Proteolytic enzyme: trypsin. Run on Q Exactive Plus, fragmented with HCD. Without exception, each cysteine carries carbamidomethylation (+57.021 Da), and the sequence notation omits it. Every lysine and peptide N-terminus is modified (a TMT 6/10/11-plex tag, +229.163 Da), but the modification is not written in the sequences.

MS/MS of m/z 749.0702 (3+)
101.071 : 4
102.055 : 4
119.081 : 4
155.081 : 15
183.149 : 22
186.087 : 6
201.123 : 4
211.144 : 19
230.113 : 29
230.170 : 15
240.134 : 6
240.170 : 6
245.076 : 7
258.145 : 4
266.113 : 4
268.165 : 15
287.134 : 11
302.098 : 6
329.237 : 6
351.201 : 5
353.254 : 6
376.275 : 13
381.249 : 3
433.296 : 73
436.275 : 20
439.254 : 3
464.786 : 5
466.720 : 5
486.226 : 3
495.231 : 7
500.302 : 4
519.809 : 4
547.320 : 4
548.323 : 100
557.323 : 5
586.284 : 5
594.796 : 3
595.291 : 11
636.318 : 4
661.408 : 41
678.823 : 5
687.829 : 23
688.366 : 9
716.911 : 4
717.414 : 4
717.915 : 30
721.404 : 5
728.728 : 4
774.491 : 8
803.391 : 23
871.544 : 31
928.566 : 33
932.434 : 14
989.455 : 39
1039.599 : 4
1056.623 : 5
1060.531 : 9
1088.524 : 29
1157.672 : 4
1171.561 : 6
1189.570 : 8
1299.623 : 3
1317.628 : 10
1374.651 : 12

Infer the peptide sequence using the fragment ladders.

With m/z 749.0702 and charge 3+, the precursor has a neutral mass of 2244.189 Da.

Reading from the C-terminal end, the y series starts at water plus a proton (19.018):
y1 376.275: +357.257 = K(+229.16)
y2 433.296: +57.021 = G
y3 548.323: +115.027 = D
y4 661.408: +113.085 = L/I
y5 774.491: +113.083 = L/I
y6 871.544: +97.053 = P
y7 928.566: +57.022 = G
y8 1056.623: +128.057 = Q
y9 1157.672: +101.049 = T
Intact peptide (MH+) less the final y ion: 1087.52 = an unassigned stretch

For the b series, read from the N-terminus and start from a proton (1.007):
b1 329.237: +328.230 = V with the terminal +229.16
b3 500.302: +171.065 = tentatively G + N, order unknown
b4 557.323: +57.021 = G
b5 688.366: +131.043 = M
b6 803.391: +115.025 = D
b7 932.434: +129.043 = E
b8 989.455: +57.021 = G
b9 1088.524: +99.069 = V
b10 1189.570: +101.046 = T
b11 1317.628: +128.058 = Q
b12 1374.651: +57.023 = G

These steps get as far as V{171.065}GMDEGVTQGPLLDGK, leaving the gaps open. Each L may be isoleucine.

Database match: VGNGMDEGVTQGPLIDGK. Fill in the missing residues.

The gap of 171.065 is GN, calculated 171.064.
Total: 2244.183 Da calculated, 2244.189 Da from the precursor.

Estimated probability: 99%
Fragment ions:
- 376.275: y(1)
- 433.296: y(2)
- 548.323: y(3)
- 661.408: y(4)
- 774.491: y(5)
- 871.544: y(6)
- 436.275: y(6)^2
- 928.566: y(7)
- 464.786: y(7)^2
- 1056.623: y(8)
- 1157.672: y(9)
- 329.237: b(1)
- 500.302: b(3)
- 557.323: b(4)
- 688.366: b(5)
- 803.391: b(6)
- 932.434: b(7)
- 989.455: b(8)
- 1088.524: b(9)
- 1189.570: b(10)
- 1317.628: b(11)
- 1374.651: b(12)
- 1039.599: y(8)-NH3
- 519.809: y(8)-H2O^2
- 1171.561: b(10)-H2O
- 1299.623: b(11)-H2O
- 1060.531: a(9)
- 155.081: GP internal
- 183.149: PL-CO internal
- 186.087: QG internal
- 201.123: VT internal
- 211.144: PL internal
- 230.113: TQ internal
- 240.134: GVT-H2O internal
- 245.076: DE internal
- 258.145: GVT internal
- 268.165: GPL internal
- 287.134: TQG internal
- 302.098: DEG internal
- 381.249: GPLI internal
- 439.254: PLID internal
- 101.071: imm(Q)
- 102.055: imm(E)
- 230.170: whole tag